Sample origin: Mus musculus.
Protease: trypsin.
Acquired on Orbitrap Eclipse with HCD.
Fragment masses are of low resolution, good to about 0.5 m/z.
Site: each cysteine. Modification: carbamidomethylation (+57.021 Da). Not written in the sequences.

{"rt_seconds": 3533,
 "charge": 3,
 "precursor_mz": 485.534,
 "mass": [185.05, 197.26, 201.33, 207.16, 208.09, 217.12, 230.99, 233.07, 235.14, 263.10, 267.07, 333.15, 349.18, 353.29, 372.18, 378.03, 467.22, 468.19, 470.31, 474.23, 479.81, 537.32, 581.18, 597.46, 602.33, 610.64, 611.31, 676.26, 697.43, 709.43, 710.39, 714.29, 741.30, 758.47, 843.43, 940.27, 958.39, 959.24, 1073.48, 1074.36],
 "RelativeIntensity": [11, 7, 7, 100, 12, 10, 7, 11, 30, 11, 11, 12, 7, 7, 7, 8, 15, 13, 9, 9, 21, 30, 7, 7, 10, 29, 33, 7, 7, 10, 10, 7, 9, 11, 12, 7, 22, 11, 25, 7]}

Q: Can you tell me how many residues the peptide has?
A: The peptide is 11 residues long.

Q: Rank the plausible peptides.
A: SFFDDEEDHWK
Estimated probability: 0.99

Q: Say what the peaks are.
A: 207.16 a2; 217.12 b2-H2O; 235.14 b2; 333.15 y2; 470.31 y3; 537.32 y8^2; 610.64 y9^2; 697.43 y5-NH3; 714.29 y5; 741.30 b6; 843.43 y6; 958.39 y7; 959.24 y7 M+1; 1073.48 y8; 1074.36 y8 M+1

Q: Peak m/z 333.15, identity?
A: m/z 333.15 is labelled y2, which refers to the last 2 residues (WK), charge 1+.

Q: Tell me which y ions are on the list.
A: y2, y3, y5, y6, y7, y8 and y9.

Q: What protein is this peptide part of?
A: Kinesin-like protein KIF3B (Kif3b, Q61771), residues 603 to 613.